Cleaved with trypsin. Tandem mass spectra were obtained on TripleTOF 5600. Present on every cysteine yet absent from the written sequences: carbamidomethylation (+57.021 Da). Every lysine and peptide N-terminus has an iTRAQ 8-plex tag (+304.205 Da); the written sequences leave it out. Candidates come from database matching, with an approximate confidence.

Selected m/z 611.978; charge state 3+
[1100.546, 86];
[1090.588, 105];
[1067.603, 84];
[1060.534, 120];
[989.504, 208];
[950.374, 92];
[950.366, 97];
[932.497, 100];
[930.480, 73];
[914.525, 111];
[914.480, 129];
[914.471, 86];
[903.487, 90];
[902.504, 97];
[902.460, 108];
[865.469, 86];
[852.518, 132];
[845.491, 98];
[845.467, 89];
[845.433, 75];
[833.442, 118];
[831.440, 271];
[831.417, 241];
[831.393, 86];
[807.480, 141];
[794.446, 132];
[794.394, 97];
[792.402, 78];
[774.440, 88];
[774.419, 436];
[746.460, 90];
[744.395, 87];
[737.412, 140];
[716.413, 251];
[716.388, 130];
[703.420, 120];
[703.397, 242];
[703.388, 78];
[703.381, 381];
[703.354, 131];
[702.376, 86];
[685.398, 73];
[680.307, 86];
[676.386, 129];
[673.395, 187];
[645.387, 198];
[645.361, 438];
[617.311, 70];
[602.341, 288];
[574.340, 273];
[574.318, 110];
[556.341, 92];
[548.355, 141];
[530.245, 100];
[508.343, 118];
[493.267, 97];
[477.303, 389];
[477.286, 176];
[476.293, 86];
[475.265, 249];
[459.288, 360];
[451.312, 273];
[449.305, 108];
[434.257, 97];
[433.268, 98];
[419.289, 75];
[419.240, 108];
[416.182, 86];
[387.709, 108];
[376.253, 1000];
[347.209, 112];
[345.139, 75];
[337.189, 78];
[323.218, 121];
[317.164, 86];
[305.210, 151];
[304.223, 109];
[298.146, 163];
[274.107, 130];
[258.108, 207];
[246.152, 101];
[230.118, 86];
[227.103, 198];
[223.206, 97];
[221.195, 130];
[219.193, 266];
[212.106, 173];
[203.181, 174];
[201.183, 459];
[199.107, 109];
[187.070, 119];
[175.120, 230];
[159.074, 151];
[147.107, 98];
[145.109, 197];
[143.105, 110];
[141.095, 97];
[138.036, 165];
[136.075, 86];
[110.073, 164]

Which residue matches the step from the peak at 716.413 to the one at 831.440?
The separation is 115.027, consistent with aspartate (D) at residue mass 115.027.

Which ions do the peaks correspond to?
175.120  y1 +R
246.152  y2 +A
347.209  y3 +T
475.265  y4 +Q
645.361  y6 +AV
716.413  y7 +A
831.440  y8 +D
902.460  y9 +A
989.504  y10 +S
1060.534  y11 +A
376.253  b1 +A
477.303  b2 +T
574.340  b3 +P
703.388  b4 +E
774.440  b5 +A
845.467  b6 +A
932.497  b7 +S
459.288  b2-H2O
556.341  b3-H2O
914.480  b7-H2O
1100.546  b9-H2O
449.305  a2
258.108  ADA internal
345.139  ASAD internal

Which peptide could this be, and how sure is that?
ATPEAASADAAVQTAR, near certain

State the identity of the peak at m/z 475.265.
The peak at m/z 475.265 comes from y4, that is, the last 4 residues (QTAR), charge 1+.